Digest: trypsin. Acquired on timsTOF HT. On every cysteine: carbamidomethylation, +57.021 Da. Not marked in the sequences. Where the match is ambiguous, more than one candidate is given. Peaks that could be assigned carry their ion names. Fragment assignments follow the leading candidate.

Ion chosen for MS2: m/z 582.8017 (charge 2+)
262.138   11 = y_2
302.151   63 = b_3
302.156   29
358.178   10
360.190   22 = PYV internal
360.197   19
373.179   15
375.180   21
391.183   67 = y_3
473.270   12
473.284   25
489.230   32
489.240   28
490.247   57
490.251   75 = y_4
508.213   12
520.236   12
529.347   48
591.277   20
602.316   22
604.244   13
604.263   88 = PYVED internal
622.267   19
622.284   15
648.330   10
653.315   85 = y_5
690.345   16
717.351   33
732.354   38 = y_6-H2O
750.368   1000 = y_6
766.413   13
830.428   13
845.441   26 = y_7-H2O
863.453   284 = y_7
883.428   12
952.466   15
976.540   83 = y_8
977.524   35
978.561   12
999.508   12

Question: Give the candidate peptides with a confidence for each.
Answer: GMILPYVEDK (prob. 0.99)

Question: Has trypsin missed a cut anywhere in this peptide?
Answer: Missed cleavages: none.

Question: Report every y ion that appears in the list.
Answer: y2, y3, y4, y5, y6, y7 and y8.